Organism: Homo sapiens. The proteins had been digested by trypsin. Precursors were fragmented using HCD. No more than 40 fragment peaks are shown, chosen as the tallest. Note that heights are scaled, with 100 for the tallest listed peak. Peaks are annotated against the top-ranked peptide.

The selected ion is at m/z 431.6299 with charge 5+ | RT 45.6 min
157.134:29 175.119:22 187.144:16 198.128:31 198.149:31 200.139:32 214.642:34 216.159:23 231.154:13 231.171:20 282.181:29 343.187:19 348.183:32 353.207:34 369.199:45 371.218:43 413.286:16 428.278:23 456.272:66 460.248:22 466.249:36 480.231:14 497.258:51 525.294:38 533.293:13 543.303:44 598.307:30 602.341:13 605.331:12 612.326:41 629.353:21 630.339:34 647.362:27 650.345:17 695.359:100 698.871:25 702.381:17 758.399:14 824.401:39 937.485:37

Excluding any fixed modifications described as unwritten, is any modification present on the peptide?
No reportable modification.

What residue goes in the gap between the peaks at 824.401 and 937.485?
Gap 113.084: leucine or isoleucine (L/I), residue mass 113.084.

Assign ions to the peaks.
175.119 = y1 | 369.199 = y3 | 497.258 = y4 | 598.307 = y5 | 695.359 = y6 | 348.183 = y6 2+ | 824.401 = y7 | 937.485 = y8 | 533.293 = y9 2+ | 650.345 = y11 2+ | 698.871 = y12 2+ | 466.249 = y12 3+ | 343.187 = b2 | 456.272 = b3 | 543.303 = b4 | 630.339 = b5 | 758.399 = b6 | 480.231 = y4-NH3 | 525.294 = b4-H2O | 612.326 = b5-H2O | 428.278 = a3 | 602.341 = a5 | 702.381 = internal PSFKLE

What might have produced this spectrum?
RWLSSQPSFKLEPTQGHR (prob. 0.99)